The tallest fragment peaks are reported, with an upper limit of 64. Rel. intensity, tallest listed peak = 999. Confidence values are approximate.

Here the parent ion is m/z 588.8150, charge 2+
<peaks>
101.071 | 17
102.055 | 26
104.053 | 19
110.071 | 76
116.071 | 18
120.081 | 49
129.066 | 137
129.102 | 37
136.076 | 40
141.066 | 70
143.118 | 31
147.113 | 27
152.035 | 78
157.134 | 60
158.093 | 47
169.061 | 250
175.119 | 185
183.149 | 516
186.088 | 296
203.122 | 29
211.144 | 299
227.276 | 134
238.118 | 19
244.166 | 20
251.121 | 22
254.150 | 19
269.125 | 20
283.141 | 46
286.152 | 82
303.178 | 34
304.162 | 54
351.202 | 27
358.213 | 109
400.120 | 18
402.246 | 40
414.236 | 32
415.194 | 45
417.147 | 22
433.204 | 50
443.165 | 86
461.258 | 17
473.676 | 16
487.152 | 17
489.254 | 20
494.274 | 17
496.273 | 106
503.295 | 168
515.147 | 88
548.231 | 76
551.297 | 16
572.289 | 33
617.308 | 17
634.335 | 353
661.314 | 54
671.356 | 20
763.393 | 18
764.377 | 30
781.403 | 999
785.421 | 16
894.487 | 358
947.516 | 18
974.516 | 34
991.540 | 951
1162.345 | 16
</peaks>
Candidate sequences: {"GQPLFMTVQR": 0.99}
Chemical formula: C52H85N15O14S; Calculated mass: 1175.6121 Da; Backbone bonds with an ion: 8 of 9; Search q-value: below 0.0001; Order not fixed by the main ion series: G1-Q2
Peak identities: y6 781.403, y8 991.540, int. PL-CO 183.149, y7 894.487, y5 634.335, int. PL 211.144, b2 186.088, b2-NH3 169.061, y1 175.119, y4 503.295, int. PLF 358.213, y8^2 496.273, y2-NH3 286.152, imm. F 120.081, a2 158.093, b3 283.141, y3 402.246, y8-NH3 974.516, y2 303.178, y6-NH3 764.377, int. PLFM 489.254, imm. M 104.053, y6-H2O 763.393, y5-NH3 617.308, imm. Q 101.071, y9-H2O^2 551.297

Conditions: The peptides come from proteins digested with trypsin. The fragments were produced by HCD.